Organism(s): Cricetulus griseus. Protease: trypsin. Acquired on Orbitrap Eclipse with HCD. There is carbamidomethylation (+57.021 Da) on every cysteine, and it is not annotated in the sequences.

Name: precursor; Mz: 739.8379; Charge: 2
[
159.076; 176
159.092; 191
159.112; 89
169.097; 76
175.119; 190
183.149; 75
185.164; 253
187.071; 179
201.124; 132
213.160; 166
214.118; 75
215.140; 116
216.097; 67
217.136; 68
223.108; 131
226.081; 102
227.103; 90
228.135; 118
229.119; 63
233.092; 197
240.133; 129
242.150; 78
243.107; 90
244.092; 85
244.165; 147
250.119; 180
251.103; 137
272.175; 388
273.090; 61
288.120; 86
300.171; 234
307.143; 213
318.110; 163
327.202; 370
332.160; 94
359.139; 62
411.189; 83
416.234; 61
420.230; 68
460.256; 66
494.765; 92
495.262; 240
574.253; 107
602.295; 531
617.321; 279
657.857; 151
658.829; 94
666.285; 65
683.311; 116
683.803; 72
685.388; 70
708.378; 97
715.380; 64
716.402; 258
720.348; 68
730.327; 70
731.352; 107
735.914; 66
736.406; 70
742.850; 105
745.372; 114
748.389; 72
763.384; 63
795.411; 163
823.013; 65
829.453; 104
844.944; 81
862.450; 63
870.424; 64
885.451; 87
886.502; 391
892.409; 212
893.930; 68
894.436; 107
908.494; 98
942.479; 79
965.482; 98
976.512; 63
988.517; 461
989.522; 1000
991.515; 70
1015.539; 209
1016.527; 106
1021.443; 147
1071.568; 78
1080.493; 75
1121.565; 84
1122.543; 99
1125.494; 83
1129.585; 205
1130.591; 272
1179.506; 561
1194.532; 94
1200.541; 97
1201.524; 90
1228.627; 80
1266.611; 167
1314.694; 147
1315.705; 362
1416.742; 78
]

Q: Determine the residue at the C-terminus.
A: Lysine (K)

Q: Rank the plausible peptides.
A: IWGTEGDNWICK (confidence 99%)

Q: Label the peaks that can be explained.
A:
  159.09 imm. W
  272.18 a2
  300.17 b2
  307.14 y2
  420.23 y3
  683.31 y11^2
  720.35 y5
  892.41 y7
  1021.44 y8
  1179.51 y10

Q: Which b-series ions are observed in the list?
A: b2.

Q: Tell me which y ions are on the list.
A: y2, y3, y5, y7, y8, y10 and y11.

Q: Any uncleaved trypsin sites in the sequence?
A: None.

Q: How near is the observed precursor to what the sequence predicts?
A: Compared with the calculated m/z (739.8403), the error amounts to -3.2 ppm.